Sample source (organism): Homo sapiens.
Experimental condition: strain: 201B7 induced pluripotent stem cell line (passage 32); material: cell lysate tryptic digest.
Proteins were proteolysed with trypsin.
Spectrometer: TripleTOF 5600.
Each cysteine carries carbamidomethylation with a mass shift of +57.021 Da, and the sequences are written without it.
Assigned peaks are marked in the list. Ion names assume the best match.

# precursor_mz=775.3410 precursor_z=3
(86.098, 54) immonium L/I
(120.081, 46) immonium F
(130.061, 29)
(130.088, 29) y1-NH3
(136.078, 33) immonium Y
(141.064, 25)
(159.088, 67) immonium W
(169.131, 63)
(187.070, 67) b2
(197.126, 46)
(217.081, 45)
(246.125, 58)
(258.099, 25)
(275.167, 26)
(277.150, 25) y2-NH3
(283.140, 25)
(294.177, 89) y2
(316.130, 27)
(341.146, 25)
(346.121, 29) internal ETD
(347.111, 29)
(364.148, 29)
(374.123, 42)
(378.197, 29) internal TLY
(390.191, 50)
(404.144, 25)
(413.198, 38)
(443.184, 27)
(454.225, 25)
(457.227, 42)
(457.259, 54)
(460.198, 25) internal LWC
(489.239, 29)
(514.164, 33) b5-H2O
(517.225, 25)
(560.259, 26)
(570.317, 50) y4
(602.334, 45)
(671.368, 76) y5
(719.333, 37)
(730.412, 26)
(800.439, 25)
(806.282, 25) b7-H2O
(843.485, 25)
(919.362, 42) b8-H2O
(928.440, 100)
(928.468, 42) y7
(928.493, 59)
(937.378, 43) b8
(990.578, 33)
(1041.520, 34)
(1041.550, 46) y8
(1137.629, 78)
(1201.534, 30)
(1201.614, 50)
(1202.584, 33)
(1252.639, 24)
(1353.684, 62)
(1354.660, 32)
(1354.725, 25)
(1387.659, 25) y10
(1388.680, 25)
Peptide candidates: {"GETDEEYLWCIEQTLYFK": 0.90}
Theoretical neutral mass: 2323.0355 Da
Error: -14.7 ppm
Share of listed intensity explained: 36%
Bonds covered: 7 of 17
Residues the ladder does not order: G1-E2, T3-L8, W9-C10, E12-Q13, L15-Y16, F17-K18